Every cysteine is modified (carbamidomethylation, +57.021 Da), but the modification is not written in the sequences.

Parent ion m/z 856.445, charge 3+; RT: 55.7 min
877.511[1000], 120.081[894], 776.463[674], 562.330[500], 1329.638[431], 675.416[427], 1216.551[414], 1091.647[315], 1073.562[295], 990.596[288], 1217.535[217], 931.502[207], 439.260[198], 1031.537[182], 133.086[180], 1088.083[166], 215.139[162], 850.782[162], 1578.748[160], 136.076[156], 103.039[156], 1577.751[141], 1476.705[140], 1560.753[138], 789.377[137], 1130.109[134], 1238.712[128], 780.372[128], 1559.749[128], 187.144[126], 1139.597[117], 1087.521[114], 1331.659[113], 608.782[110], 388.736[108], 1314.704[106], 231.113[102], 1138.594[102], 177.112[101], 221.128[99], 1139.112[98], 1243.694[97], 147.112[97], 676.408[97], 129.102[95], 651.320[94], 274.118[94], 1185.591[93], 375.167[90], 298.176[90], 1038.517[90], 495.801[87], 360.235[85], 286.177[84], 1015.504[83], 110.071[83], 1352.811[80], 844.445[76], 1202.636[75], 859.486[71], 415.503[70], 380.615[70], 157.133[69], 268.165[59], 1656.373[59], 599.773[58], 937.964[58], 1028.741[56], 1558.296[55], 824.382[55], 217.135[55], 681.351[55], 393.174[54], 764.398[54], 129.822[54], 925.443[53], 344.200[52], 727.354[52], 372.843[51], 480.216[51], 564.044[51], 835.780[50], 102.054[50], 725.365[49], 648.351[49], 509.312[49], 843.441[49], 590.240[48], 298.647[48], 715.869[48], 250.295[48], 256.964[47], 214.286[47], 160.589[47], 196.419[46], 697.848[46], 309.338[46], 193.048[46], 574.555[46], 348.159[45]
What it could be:
1) GSFTLSLHEDELFTLTTLTTGRK [99%]
Share of listed intensity explained: 65%
Cleavages seen: 15 of 22
Source protein: Galactocerebrosidase (GALC, P54803)
Protein positions: 452-474
Organism: Homo sapiens
Measured neutral mass: 2566.313 Da
Residues the ladder does not order: G1-T4, S6-L7, E9-D10, G21-R22
Identified fragments:
y1 147.11
y3 360.24
y5 562.33
y6 675.42
y7 776.46
y7 2+ 388.74
y8 877.51
y8 2+ 439.26
y9 990.60
y9 2+ 495.80
y10 1091.65
y11 1238.71
y12 2+ 676.41
y16 2+ 931.50
y18 2+ 1031.54
y19 2+ 1088.08
b4 393.17
b8 843.44
b10 1087.52
b11 1216.55
b11 2+ 608.78
b12 1329.64
b13 1476.71
b14 1577.75
b14 2+ 789.38
y1-H2O 129.10
y20-NH3 2+ 1130.11
b3-H2O 274.12
b4-H2O 375.17
b11-H2O 2+ 599.77
b14-H2O 1559.75
b14-H2O 2+ 780.37
b17-H2O 2+ 937.96
p-NH3 3+ 850.78
TL-CO internal 187.14
TL internal 215.14
imm. E 102.05
imm. H 110.07
imm. F 120.08
b14-H2O iso1 1560.75
b14 iso1 1578.75

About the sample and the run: The sample was taken from Homo sapiens. Fragmentation by HCD.